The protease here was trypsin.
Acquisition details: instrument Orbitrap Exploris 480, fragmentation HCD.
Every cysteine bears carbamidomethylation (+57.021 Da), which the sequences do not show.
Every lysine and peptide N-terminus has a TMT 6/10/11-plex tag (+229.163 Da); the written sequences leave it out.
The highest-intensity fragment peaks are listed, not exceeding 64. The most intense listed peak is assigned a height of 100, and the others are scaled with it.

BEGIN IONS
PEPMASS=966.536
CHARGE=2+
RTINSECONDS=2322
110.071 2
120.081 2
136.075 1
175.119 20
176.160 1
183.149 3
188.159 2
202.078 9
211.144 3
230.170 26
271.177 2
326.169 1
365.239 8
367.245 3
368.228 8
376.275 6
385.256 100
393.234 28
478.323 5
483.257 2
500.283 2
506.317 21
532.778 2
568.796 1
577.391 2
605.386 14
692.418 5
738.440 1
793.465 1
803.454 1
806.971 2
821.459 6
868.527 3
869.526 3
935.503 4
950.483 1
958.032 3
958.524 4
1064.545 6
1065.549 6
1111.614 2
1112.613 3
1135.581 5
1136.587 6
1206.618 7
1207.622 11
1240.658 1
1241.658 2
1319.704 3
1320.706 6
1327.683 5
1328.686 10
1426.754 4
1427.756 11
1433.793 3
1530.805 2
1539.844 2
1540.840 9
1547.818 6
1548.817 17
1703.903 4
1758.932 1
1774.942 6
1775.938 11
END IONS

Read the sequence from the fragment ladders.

The precursor m/z of 966.536 at charge 2+ translates to a neutral mass of 1931.057 Da.

y ladder, read from the C-terminal end, beginning with water plus a proton (19.018):
y1 175.119: +156.101 = R
y3 385.256: +210.137 = possibly L/I + P
y4 500.283: +115.027 = D
y(n) 868.527: +368.244 = a gap that this step does not resolve
y(n) 1111.614: +243.087 = possibly D + Q, or E + N, or G + W
y(n) 1240.658: +129.044 = E
y(n) 1327.683: +87.025 = S
y(n) 1426.754: +99.071 = V
y(n) 1539.844: +113.090 = L/I
From the last y ion to the intact peptide (MH+): 392.22 = Y with the terminal +229.16

Reading the b ions from the N-terminus, with a proton (1.007) as the start:
b1 393.234: +392.227 = Y with the terminal +229.16
b2 506.317: +113.083 = L/I
b3 605.386: +99.069 = V
b4 692.418: +87.032 = S
b5 821.459: +129.041 = E
b6 935.503: +114.044 = N
b7 1064.545: +129.042 = E
b8 1135.581: +71.036 = A
b9 1206.618: +71.037 = A
b10 1319.704: +113.086 = L/I
b12 1547.818: +228.114 = possibly D + L/I, or E + V
Last b ion to MH+ minus water: 366.24 = a gap that this step does not resolve

Across the two ladders, b 1319.704 to the complement of y 500.283: 113.08 = L/I

Partial sequence: YLVSENEAALLD(210.137 Da)R. L = Leu or Ile.

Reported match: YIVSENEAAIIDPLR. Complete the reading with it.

The gap of 210.137 is PL, calculated 210.137.
The whole peptide comes to 1931.057 Da, against 1931.057 measured.

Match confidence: secure
Identified fragments: y(1) at 175.119, y(3) at 385.256, y(4) at 500.283, y(8) at 868.527, y(10) at 1111.614, y(11) at 1240.658, y(12) at 1327.683, y(13) at 1426.754, y(14) at 1539.844, b(1) at 393.234, b(2) at 506.317, b(3) at 605.386, b(4) at 692.418, b(5) at 821.459, b(6) at 935.503, b(7) at 1064.545, b(8) at 1135.581, b(9) at 1206.618, b(10) at 1319.704, b(12) at 1547.818, y(2)-NH3 at 271.177, y(3)-H2O at 367.245, y(3)-NH3 at 368.228, y(4)-NH3 at 483.257, b(5)-H2O at 803.454, a(1) at 365.239, a(2) at 478.323, a(3) at 577.391, a(5) at 793.465, internal PL-CO at 183.149, internal PL at 211.144, internal IDP at 326.169, Y immonium at 136.075, cleaved tag at 230.170, y(8) isotope at 869.526, b(7) isotope at 1065.549, y(10) isotope at 1112.613, b(8) isotope at 1136.587